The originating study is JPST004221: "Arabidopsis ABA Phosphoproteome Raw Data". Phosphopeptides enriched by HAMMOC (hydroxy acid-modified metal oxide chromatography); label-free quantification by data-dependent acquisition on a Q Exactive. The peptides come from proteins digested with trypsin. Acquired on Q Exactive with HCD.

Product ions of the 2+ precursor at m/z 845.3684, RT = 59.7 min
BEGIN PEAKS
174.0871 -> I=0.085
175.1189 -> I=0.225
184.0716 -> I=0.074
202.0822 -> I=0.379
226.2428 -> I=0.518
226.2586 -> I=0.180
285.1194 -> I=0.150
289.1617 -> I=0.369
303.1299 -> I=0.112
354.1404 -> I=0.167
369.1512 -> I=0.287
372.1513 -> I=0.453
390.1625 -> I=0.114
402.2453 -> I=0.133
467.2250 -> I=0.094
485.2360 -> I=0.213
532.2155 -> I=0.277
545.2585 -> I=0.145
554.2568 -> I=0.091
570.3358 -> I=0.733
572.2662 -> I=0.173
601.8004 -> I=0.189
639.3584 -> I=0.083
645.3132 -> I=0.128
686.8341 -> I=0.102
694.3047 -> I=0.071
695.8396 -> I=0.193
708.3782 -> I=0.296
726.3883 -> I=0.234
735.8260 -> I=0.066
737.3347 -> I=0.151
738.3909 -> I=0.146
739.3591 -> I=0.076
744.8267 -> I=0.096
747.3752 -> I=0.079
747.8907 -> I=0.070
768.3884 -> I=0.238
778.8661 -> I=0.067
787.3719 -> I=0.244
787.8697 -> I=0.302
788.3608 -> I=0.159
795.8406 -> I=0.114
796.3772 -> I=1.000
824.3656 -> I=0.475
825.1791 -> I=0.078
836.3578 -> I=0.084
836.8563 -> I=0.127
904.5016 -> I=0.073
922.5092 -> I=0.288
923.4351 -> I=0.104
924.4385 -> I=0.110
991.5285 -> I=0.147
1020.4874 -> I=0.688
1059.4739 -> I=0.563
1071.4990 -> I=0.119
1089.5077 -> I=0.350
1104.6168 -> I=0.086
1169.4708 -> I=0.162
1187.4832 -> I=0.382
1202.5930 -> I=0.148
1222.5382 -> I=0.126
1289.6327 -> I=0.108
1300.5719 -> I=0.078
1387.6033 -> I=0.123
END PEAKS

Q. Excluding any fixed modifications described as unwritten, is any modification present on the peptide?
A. Yes, namely phosphorylation on S6 and phosphorylation on S10.

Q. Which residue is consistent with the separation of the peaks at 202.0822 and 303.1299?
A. Taking the difference yields 101.0477, in agreement with threonine (T), residue mass 101.0477.

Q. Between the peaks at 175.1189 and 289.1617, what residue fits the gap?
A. A gap of 114.0428 fits asparagine (N), residue mass 114.0429.

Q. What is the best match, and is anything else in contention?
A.
#1 NSTSIS(+79.97)PVSS(+79.97)PALNR (0.99)

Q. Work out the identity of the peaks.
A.
a2: 174.0871
y1: 175.1189
b2-H2O: 184.0716
b2: 202.0822
b3-H2O: 285.1194
y2: 289.1617
b3: 303.1299
b4-H2O: 372.1513
b4: 390.1625
y3: 402.2453
b5-H2O: 485.2360
y10-H3PO4^2: 545.2585
y5: 570.3358
b6-H3PO4: 572.2662
y11-H3PO4^2: 601.8004
y6-H3PO4: 639.3584
y12-H3PO4^2: 645.3132
y12^2: 694.3047
y13-H3PO4^2: 695.8396
y7-H3PO4: 726.3883
y13-H2O^2: 735.8260
y6: 737.3347
y14-H3PO4^2: 739.3591
y13^2: 744.8267
b8-H3PO4: 768.3884
prec-H3PO4^2: 796.3772
y7: 824.3656
prec-H2O^2: 836.3578
prec-NH3^2: 836.8563
y9-H3PO4: 922.5092
y8: 923.4351
y8 isotope: 924.4385
y9: 1020.4874
y10-H3PO4: 1089.5077
y10-H2O: 1169.4708
y10: 1187.4832
y11-H3PO4: 1202.5930
y12-H3PO4: 1289.6327
y11: 1300.5719
y12: 1387.6033

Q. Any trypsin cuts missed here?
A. There are none.

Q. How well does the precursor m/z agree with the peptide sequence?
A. theoretical_mz=845.3659; error=+3.0 ppm.

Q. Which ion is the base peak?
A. What appears at m/z 796.3772 is prec-H3PO4^2, namely the whole peptide after loss of phosphoric acid.